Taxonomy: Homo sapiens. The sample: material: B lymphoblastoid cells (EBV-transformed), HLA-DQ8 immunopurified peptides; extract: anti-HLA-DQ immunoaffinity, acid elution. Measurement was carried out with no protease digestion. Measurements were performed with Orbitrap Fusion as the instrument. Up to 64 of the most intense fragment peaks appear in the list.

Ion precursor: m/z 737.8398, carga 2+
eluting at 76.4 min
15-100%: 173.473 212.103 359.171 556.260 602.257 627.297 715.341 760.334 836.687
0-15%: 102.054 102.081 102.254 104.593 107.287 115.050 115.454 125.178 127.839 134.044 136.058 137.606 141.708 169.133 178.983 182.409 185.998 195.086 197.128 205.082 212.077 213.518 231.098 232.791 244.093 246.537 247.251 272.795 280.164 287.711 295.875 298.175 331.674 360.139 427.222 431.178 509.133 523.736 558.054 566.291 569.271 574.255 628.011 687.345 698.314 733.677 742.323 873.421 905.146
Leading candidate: GGEPNFLPVTEEAD (strong)
Modified residues: none | Precursor mass error: +1.8 ppm | Share of listed intensity explained: 60% | Backbone bonds with an ion: 6 of 13 | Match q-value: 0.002 | From protein: Integral membrane protein 2A (ITM2A, O43736) | Species: Homo sapiens | Observed mass: 1473.665 Da | Order not shown by the fragments: P4-F6, P8-E12
Assignments:
m/z 134.044: y1
m/z 205.082: y2
m/z 760.334: y7
m/z 873.421: y8
m/z 115.050: b2
m/z 244.093: b3
m/z 602.257: b6
m/z 715.341: b7
m/z 742.323: y7-H2O
m/z 698.314: b7-NH3
m/z 687.345: a7
m/z 280.164: internal PVT-H2O
m/z 298.175: internal PVT
m/z 359.171: internal PNF
m/z 360.139: internal TEE
m/z 431.178: internal TEEA
m/z 556.260: internal PVTEE
m/z 627.297: internal PVTEEA
m/z 102.054: imm. E